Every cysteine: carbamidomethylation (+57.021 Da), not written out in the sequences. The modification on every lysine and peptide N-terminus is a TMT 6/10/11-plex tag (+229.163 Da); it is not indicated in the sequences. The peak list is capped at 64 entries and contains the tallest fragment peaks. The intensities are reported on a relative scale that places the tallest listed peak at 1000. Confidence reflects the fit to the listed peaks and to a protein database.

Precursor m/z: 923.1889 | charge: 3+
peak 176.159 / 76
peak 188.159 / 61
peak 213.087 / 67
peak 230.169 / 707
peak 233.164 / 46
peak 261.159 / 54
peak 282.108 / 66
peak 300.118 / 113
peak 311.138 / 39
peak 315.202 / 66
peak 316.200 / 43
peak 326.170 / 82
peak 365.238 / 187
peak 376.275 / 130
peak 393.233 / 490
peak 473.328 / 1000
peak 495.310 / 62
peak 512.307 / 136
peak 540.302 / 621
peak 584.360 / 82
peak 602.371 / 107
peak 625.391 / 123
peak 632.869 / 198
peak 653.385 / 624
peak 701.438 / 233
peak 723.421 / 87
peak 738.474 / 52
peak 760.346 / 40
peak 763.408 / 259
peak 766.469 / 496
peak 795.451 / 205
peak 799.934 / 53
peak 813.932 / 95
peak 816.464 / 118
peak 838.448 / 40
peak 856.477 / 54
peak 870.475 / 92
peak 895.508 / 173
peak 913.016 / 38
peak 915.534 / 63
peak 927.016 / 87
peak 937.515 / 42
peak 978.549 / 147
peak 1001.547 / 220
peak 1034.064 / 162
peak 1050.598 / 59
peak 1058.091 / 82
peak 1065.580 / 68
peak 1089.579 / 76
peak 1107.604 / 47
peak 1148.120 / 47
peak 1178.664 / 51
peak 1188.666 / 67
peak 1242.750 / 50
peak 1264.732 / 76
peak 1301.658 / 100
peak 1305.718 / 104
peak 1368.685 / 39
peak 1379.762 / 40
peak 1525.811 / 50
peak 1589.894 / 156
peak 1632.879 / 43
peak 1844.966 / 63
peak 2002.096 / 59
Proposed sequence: YFILPDSLPLDTLLVDVEPK plus a sodium ion in place of a proton (+21.982 Da), site not determined
Match confidence: very likely, 90%
Species: Homo sapiens
Neutral mass: 2766.545 Da
Assignments: [(213.087, "internal-PD"), (230.169, "intact tag"), (233.164, "internal-FI-CO"), (261.159, "internal-FI"), (282.108, "internal-PDS-H2O"), (300.118, "internal-PDS"), (326.170, "internal-LPD"), (365.238, "a(1)"), (376.275, "y(1)"), (393.233, "b(1)"), (473.328, "y(2)"), (512.307, "a(2)"), (540.302, "b(2)"), (584.360, "y(3)-H2O"), (602.371, "y(3)"), (625.391, "a(3)"), (653.385, "b(3)"), (701.438, "y(4)"), (738.474, "a(4)"), (766.469, "b(4)"), (795.451, "y(12)^2"), (816.464, "y(5)"), (895.508, "y(14)^2"), (915.534, "y(6)"), (978.549, "b(6)"), (1001.547, "y(16)^2"), (1058.091, "y(17)^2"), (1065.580, "b(7)"), (1178.664, "b(8)"), (1242.750, "y(9)"), (1379.762, "y(10)"), (1525.811, "b(11)"), (1589.894, "y(12)"), (2002.096, "y(16)")]

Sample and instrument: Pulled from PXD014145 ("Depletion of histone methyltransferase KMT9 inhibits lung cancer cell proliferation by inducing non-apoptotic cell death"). organism=Homo sapiens. The study asks what the histone methyltransferase KMT9 does in lung cancer cells. A549 lung adenocarcinoma cells were transfected with control siRNA or siRNA against KMT9alpha (4 replicates each), and proteomes were compared by TMT multiplexing alongside RNA-Seq and functional assays. Sample details: strain: A549; material: cells; time: 3 days after transfection; medium: DMEM with 10% fetal calf serum; mixed conditions: siControl and siKMT9alpha knock-down, 4 replicates each. The peptides result from digestion with trypsin. Instrument used: Q Exactive. Fragmentation used: HCD.